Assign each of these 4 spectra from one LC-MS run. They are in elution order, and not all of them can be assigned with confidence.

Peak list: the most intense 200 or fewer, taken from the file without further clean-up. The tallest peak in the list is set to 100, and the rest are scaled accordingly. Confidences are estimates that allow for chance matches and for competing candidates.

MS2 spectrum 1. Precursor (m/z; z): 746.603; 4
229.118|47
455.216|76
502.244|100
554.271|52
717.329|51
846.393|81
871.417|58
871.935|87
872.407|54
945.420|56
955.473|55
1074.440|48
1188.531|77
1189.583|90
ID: VEEGKEDSAEPAPVEEVGGEVESKPEEK
How sure: uncertain
Fragment matches: [(502.244, "y4"), (871.417, "y16 2+"), (955.473, "y18 2+"), (229.118, "b2"), (945.420, "b9"), (1074.440, "b10")]

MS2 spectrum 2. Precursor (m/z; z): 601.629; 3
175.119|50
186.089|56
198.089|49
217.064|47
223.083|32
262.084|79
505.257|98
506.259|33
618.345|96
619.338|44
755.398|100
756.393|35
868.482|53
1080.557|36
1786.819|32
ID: M[Oxidation]NIGQVM[Oxidation]ELHLGMAAR
How sure: probable
Fragment matches: [(175.119, "y1"), (505.257, "y5"), (618.345, "y6"), (755.398, "y7"), (868.482, "y8"), (262.084, "b2"), (1080.557, "y10-CH4SO"), (198.089, "b2-CH4SO"), (186.089, "int GQ"), (506.259, "y5 iso1")]

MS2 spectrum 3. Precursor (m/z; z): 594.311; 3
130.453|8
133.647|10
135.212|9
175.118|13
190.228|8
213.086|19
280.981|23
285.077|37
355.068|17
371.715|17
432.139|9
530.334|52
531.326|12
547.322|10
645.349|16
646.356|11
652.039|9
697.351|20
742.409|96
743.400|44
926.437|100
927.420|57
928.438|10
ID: RQPISDNDIPDIIER
How sure: probable
Fragment matches: [(175.118, "y1"), (530.334, "y4"), (645.349, "y5"), (742.409, "y6"), (371.715, "y6 2+"), (697.351, "b6"), (926.437, "b8"), (213.086, "int PD"), (432.139, "int SDND"), (646.356, "y5 iso1")]

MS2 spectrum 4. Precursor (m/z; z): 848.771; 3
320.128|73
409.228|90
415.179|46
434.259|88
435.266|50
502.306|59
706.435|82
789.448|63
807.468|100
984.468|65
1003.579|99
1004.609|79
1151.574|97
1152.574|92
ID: TLGIHIATPVFDGASSEDLWSTVK
How sure: uncertain
Fragment matches: [(434.259, "y4"), (1151.574, "y10"), (706.435, "b7"), (807.468, "b8"), (1003.579, "b10"), (502.306, "b10 2+"), (789.448, "b8-H2O"), (435.266, "y4 iso1"), (1152.574, "y10 iso1")]

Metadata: Species listed for the study: Streptococcus pneumoniae TIGR4 and Streptococcus pneumoniae D39. The sample: strain: TIGR4; genotype: wild type; material: cell lysate; extract: size-exclusion fractions 4-5, >10 kDa, SDS-PAGE band. The enzyme used for digestion was trypsin. Measurements were performed with Q Exactive HF as the instrument.